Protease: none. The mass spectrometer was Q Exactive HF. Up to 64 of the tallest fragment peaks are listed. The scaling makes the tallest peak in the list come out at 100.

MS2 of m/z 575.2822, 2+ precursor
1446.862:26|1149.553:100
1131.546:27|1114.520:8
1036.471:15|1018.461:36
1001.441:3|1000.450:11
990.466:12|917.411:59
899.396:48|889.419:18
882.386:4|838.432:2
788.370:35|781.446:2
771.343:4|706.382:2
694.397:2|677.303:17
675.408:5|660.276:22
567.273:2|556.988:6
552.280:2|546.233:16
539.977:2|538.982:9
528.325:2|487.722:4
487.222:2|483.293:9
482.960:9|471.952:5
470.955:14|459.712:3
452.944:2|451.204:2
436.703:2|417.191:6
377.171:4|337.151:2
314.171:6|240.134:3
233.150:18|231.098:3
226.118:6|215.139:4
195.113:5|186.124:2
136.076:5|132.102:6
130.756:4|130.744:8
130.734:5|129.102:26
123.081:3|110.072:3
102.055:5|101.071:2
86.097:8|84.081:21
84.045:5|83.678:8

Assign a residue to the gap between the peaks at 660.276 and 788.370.
For a gap of 128.094, the match is lysine (K), with residue mass 128.095.

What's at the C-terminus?
Leucine or isoleucine, i.e. L/I.

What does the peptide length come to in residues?
Length: 9 residues.

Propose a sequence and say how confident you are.
REMENKETL - secure, 99%

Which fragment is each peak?
84.045	imm. E-H2O
84.081	imm. K-NH3
86.097	imm. L/I
102.055	imm. E
132.102	y1
215.139	y2-H2O
233.150	y2
417.191	b3
546.233	b4
660.276	b5
771.343	b6-NH3
788.370	b6
889.419	a7
899.396	b7-H2O
917.411	b7
990.466	a8
1000.450	b8-H2O
1001.441	b8-NH3
1018.461	b8
1149.553	precursor